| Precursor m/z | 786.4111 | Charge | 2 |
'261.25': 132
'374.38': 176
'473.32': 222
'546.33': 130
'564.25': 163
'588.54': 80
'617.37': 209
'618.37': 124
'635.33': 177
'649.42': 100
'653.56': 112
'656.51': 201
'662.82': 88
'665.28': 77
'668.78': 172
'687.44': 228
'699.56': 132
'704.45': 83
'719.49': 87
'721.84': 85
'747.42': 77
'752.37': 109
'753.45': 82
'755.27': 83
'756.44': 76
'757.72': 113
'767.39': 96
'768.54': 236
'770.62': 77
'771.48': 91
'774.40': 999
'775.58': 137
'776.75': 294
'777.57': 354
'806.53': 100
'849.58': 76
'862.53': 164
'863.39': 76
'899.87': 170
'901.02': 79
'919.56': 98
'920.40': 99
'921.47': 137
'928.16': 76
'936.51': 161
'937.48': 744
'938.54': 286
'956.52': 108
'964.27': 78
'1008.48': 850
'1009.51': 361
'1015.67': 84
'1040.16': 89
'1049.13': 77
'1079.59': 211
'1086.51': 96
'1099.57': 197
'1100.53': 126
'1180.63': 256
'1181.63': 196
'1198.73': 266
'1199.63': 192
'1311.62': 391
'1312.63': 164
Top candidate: IFMTAAYSDVVLNK
Confidence: 0.99
Molecular formula: C72H114N16O21S; Bonds covered: 8 of 13; Measured neutral mass: 1570.808 Da; Residues the ladder does not order: I1-F2, M3-T4, D9-V10, L12-K14
Peak annotations:
'261.25': 132 "y2 or b2"
'374.38': 176 "y3"
'473.32': 222 "y4"
'546.33': 130 "b5-H2O"
'564.25': 163 "b5"
'588.54': 80 "?"
'617.37': 209 "b6-H2O"
'618.37': 124 "?"
'635.33': 177 "b6"
'649.42': 100 "?"
'653.56': 112 "?"
'656.51': 201 "y12++"
'662.82': 88 "?"
'665.28': 77 "?"
'668.78': 172 "?"
'687.44': 228 "y6"
'699.56': 132 "?"
'704.45': 83 "?"
'719.49': 87 "?"
'721.84': 85 "?"
'747.42': 77 "?"
'752.37': 109 "?"
'753.45': 82 "?"
'755.27': 83 "?"
'756.44': 76 "?"
'757.72': 113 "?"
'767.39': 96 "?"
'768.54': 236 "?"
'770.62': 77 "?"
'771.48': 91 "?"
'774.40': 999 "y7"
'775.58': 137 "y7 isotope"
'776.75': 294 "?"
'777.57': 354 "prec-H2O++"
'806.53': 100 "?"
'849.58': 76 "?"
'862.53': 164 "?"
'863.39': 76 "?"
'899.87': 170 "?"
'901.02': 79 "?"
'919.56': 98 "?"
'920.40': 99 "?"
'921.47': 137 "?"
'928.16': 76 "?"
'936.51': 161 "?"
'937.48': 744 "y8"
'938.54': 286 "y8 isotope"
'956.52': 108 "?"
'964.27': 78 "?"
'1008.48': 850 "y9"
'1009.51': 361 "y9 isotope"
'1015.67': 84 "?"
'1040.16': 89 "?"
'1049.13': 77 "?"
'1079.59': 211 "y10"
'1086.51': 96 "?"
'1099.57': 197 "b10"
'1100.53': 126 "b10 isotope"
'1180.63': 256 "y11 or b11-H2O"
'1181.63': 196 "?"
'1198.73': 266 "b11"
'1199.63': 192 "b11 isotope"
'1311.62': 391 "y12"
'1312.63': 164 "y12 isotope"

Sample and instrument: The study's record names Bathymodiolus thermophilus and Bathymodiolus azoricus. Sample conditions: material: gill tissue. The peptides result from digestion with trypsin. MS2 resolution: low (0.5 m/z tolerance).